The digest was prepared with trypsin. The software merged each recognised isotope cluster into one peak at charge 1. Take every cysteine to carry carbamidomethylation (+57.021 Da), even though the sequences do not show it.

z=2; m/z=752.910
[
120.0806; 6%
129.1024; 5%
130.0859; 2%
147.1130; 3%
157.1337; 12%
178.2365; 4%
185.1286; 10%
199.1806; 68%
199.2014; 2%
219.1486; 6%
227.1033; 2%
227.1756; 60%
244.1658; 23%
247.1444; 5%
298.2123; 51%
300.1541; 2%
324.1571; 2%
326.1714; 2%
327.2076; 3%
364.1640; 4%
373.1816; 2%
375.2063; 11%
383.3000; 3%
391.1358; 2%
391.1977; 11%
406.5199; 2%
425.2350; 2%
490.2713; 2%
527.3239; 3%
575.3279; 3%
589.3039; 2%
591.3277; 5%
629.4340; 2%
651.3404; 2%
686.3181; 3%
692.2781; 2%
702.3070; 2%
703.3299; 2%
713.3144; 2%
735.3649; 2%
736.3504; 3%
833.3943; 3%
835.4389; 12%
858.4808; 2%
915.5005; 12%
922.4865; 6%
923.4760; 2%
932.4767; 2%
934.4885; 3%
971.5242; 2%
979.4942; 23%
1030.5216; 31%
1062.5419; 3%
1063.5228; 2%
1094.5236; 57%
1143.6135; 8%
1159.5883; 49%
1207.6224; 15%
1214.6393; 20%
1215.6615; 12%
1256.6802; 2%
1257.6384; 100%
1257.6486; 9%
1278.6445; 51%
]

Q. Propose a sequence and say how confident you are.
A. IIAIDGSMITVM[Oxidation]PK, 0.90; else IIAIDGSM[Oxidation]ITVMPK, 0.05
Localization is not certain.

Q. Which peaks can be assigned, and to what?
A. 147.1130 is y1, 244.1658 is y2, 391.1977 is y3, 490.2713 is y4, 835.4389 is y7, 922.4865 is y8, 979.4942 is y9, 1094.5236 is y10, 1207.6224 is y11, 1278.6445 is y12, 227.1756 is b2, 298.2123 is b3, 129.1024 is y1-H2O, 130.0859 is y1-NH3, 858.4808 is y8-CH4SO, 915.5005 is y9-CH4SO, 1030.5216 is y10-CH4SO, 1143.6135 is y11-CH4SO, 1214.6393 is y12-CH4SO, 199.1806 is a2, 157.1337 is internal IA-CO, 185.1286 is internal IA, 300.1541 is internal AID